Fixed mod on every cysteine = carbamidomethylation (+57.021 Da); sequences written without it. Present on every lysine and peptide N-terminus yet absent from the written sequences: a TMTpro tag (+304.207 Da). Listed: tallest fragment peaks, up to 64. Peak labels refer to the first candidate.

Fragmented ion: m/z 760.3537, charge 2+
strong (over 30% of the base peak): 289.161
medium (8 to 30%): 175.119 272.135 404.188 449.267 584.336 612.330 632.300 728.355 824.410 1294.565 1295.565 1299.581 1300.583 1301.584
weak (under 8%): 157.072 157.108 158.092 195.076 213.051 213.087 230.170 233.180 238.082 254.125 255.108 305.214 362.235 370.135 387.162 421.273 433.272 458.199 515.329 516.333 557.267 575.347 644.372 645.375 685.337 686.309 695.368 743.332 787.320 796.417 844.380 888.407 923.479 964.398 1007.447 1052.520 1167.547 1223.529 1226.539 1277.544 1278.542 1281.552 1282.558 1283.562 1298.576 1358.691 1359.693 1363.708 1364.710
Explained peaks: y2 (289.161), y2-NH3 (272.135), y1 (175.119), a3 (584.336), b5-CH4SO (824.410), y5 (632.300), y3 (404.188), b2 (449.267), p-CH4SO²⁺ (728.355), b3 (612.330), y1-NH3 (158.092), y6-H2O (743.332), b8-CH4SO (1167.547), b1 (362.235), b4-CH4SO (695.368), tag ion (305.214), a2 (421.273), b6-CH4SO (923.479), b5 (888.407), y7-CH4SO (844.380), b7-CH4SO (1052.520), y3-NH3 (387.162), y8-CH4SO (1007.447), y1-H2O (157.108)
Match: GSYM(+15.99)EVEDNR
Conf.: 0.99
Formula: C56[13C]7H99N15[15N]2O24S | Calculated monoisotopic mass: 1518.6945 Da | Error: -1.1 ppm | Explained intensity: 60% | Backbone bonds with an ion: 7 of 9 | Measured neutral mass: 1518.693 Da | Order not fixed by the main ion series: M4-E5, V6-E7

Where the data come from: The sample was obtained from Rattus norvegicus. Conditions of this sample: material: whole brain. Peptides were produced with trypsin as the protease. Spectra were recorded on Orbitrap Fusion using HCD fragmentation.